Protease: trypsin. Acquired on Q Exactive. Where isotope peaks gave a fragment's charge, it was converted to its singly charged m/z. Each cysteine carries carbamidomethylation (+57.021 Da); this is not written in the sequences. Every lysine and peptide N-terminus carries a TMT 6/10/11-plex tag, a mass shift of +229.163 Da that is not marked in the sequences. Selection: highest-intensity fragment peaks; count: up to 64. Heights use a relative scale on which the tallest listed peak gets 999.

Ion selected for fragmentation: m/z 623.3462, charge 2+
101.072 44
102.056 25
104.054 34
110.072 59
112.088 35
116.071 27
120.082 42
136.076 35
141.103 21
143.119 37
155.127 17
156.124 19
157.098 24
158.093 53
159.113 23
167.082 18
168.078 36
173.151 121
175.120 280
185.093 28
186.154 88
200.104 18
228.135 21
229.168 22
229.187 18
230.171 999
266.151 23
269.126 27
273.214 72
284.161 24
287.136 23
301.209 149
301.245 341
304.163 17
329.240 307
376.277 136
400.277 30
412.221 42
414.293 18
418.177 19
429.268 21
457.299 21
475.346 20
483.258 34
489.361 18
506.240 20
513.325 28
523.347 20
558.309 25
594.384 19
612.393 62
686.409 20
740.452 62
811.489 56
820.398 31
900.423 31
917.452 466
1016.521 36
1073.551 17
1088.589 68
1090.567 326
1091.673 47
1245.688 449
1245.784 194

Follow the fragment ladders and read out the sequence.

The precursor appears at m/z 623.3462 with charge 2+; its neutral mass is 1244.678 Da.

In the y series, reading runs from the C-terminus and begins at water plus a proton (19.018):
y1 175.120: +156.102 = R
y2 304.163: +129.043 = E
y4 506.240: +202.077 = maybe A + M, or D + S, or T + T; order not shown
y? 820.398: +314.158 = a stretch that the mass alone does not identify
y? 917.452: +97.054 = P
Last y ion to MH+: 328.23 = V with the terminal +229.16

Take a proton (1.007) as the start and read the b series from the N-terminus:
b1 329.240: +328.233 = V with the terminal +229.16
b3 513.325: +184.085 = maybe P + S; order not shown
b4 612.393: +99.068 = V
b5 740.452: +128.059 = Q
b6 811.489: +71.037 = A
Step from the last b ion to MH+ less water: 416.19 = a stretch that the mass alone does not identify

b 513.325 plus y 820.398 differs from the neutral mass plus two protons by 87.03 = S
b 811.489 plus y 304.163 differs from the neutral mass plus two protons by 131.04 = M

matched_peptide = VPSVQAMER; calculated_mass = 1244.675 Da.

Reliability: 99%
Fragment assignments:
ion	m/z
imm. Q	101.07
imm. E	102.06
imm. M	104.05
imm. R-NH3	112.09
y(1)-NH3	158.09
y(1)	175.12
tag ion	230.17
int(PSV-H2O)	266.15
int(PSV)	284.16
y(2)-NH3	287.14
a(1)	301.25
y(2)	304.16
b(1)	329.24
int(PSVQ)	412.22
y(3)-NH3	418.18
int(PSVQA)	483.26
y(4)	506.24
b(3)	513.33
b(4)-H2O	594.38
b(4)	612.39
b(5)	740.45
b(6)	811.49
y(7)	820.40
y(8)-NH3	900.42
y(8)	917.45
parent	1245.69